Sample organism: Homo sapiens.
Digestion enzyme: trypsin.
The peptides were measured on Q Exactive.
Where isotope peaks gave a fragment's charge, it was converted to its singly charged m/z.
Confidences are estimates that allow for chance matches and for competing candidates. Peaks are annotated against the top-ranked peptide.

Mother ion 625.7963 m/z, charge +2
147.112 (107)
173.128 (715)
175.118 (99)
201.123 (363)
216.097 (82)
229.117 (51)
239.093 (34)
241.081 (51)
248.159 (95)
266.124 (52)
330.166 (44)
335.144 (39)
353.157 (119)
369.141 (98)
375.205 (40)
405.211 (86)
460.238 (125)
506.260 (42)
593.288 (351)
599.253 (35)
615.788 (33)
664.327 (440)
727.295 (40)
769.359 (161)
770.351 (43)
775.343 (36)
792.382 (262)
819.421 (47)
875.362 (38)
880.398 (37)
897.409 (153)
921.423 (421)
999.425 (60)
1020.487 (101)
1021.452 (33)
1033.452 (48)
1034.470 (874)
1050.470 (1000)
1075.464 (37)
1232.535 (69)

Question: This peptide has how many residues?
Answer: It contains 11 residues.

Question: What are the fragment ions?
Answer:
* 173.128 = a2
* 175.118 = y1
* 201.123 = b2
* 229.117 = internal VE
* 330.166 = b3
* 405.211 = y3
* 506.260 = y4
* 593.288 = y5
* 664.327 = y6
* 792.382 = y7
* 921.423 = y8
* 1033.452 = y9-NH3
* 1050.470 = y9

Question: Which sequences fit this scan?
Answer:
- TVEEQASTTER (prob. 0.99)

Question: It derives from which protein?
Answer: Cullin-4B (CUL4B, Q13620), residues 831 to 841.

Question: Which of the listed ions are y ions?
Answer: y1, y3, y4, y5, y6, y7, y8 and y9.